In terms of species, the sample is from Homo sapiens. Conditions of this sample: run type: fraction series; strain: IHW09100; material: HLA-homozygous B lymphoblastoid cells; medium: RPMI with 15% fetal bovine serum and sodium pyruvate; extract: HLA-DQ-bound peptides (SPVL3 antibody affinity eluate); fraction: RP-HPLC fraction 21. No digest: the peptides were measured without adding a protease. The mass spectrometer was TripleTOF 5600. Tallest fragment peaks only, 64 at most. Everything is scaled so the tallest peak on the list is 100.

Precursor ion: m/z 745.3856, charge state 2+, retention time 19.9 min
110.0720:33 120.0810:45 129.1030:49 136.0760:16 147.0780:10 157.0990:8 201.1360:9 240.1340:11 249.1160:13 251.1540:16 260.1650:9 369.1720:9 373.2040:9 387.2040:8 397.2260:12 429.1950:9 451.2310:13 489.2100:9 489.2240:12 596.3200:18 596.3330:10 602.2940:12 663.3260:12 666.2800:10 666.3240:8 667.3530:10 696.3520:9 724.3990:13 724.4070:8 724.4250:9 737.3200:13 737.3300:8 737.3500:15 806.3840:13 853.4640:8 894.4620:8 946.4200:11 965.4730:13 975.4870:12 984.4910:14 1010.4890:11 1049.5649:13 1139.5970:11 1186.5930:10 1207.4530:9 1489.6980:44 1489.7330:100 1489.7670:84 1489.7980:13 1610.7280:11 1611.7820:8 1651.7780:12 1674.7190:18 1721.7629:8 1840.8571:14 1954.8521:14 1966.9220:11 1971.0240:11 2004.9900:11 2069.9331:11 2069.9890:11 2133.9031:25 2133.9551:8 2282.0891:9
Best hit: GVFTTMEKAGAHLQ (99%)
Modifications: none | Formula: C65H104N18O20S | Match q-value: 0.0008 | Protein match: Glyceraldehyde-3-phosphate dehydrogenase (GAPDH, P04406) | Location: 100-113 | Species: Homo sapiens
Peak annotations: 1489.7670 (precursor), 129.1030 (a2), 120.0810 (F immonium), 110.0720 (H immonium), 596.3200 (y6), 984.4910 (y9), 451.2310 (y4-NH3), 965.4730 (b9), 663.3260 (b13-H2O++), 397.2260 (y3), 1186.5930 (y11), 147.0780 (y1), 667.3530 (y12++), 260.1650 (y2), 157.0990 (b2), 853.4640 (y8), 894.4620 (b8), 387.2040 (b4-H2O), 724.4070 (y7)